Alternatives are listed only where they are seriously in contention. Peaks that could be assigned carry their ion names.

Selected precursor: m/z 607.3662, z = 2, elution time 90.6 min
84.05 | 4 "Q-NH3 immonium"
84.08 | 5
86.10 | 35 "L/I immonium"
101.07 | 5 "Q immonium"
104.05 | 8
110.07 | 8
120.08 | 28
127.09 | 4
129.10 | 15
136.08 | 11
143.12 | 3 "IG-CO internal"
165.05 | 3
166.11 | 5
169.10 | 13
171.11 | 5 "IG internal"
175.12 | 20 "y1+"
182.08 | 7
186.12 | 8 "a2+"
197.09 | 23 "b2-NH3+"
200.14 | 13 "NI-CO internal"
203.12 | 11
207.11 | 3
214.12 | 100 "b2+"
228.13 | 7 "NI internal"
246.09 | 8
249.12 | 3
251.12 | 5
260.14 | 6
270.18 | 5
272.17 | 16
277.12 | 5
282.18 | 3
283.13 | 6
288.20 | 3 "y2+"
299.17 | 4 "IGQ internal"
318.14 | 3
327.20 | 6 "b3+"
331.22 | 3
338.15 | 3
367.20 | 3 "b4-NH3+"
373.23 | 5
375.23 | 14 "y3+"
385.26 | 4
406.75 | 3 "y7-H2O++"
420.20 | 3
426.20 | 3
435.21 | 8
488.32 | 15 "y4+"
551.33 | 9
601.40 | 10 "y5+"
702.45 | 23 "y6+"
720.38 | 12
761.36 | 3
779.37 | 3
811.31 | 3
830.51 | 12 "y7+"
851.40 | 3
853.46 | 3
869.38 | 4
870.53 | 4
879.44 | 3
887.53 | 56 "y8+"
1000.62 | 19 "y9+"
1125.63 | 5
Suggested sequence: VNIGQTIISIR (very high, 99%)
Modified residues: none; Bonds covered: 9 of 10; Protein match: 60S ribosomal protein L10 (NEMVEDRAFT_v1g178746, A7RJH6); Protein's organism: Nematostella vectensis; Neutral mass: 1212.718 Da; Residues the ladder does not order: V1-N2

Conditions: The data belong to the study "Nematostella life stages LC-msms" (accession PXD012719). The material is from Nematostella vectensis. Cleaved with trypsin. Measured on Q Exactive (HCD).